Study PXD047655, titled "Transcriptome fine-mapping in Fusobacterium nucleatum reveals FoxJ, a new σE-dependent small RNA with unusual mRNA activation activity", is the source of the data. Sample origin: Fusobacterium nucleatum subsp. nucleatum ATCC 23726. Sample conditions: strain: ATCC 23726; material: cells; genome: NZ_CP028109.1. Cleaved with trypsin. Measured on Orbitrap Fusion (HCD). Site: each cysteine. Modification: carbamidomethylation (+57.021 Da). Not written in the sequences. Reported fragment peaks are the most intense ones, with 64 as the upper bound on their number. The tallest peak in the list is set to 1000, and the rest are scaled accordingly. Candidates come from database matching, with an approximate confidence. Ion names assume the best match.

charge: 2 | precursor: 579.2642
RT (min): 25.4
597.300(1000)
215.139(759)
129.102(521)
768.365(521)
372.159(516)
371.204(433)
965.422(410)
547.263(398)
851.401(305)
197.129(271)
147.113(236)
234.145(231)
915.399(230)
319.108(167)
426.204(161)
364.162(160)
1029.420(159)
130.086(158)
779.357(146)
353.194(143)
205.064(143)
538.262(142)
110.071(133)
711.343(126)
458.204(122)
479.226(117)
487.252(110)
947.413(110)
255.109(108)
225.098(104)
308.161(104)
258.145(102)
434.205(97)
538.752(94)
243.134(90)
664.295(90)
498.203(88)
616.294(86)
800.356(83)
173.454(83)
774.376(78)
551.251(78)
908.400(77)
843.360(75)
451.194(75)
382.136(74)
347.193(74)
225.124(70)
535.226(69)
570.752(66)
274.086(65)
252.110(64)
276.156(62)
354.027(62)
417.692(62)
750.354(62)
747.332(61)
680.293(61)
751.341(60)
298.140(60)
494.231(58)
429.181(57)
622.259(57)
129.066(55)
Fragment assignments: 147.113 y1 | 276.156 y2 | 347.193 y3 | 494.231 y4 | 551.251 y5 | 680.293 y6 | 843.360 y7 | 1029.420 y9 | 664.295 b6 | 129.102 y1-H2O | 130.086 y1-NH3 | 258.145 y2-H2O | 487.252 y5-CH4SO | 616.294 y6-CH4SO | 779.357 y7-CH4SO | 908.400 y8-CH4SO | 965.422 y9-CH4SO | 298.140 b3-NH3 | 747.332 b7-CH4SO | 947.413 b9-CH4SO | 547.263 prec-CH4SO++ | 570.752 prec-NH3++
Proposed peptide: KGEYEGM[+15.9949]AEK
How sure: 90%
Competing matches: none in contention
PTMs: oxidation on M7 | Chemical formula: C48H76N12O19S | Calculated monoisotopic mass: 1156.5070 Da | Mass error: +5.9 ppm | Matched intensity: 30% | Bonds covered: 8 of 9 | Source protein: glutamate formimidoyltransferase (ftcD, D5RBK0) | Species: Fusobacterium nucleatum | Neutral mass: 1156.514 Da | Residues the ladder does not order: G2-E3
Probably mixed in: EIM[+15.9949]GNPEHSK [z=2] - 234.145 y2 | 243.134 b2 | 371.204 y3 | 597.300 y5 | 711.343 y6 | 768.365 y7 | 915.399 y8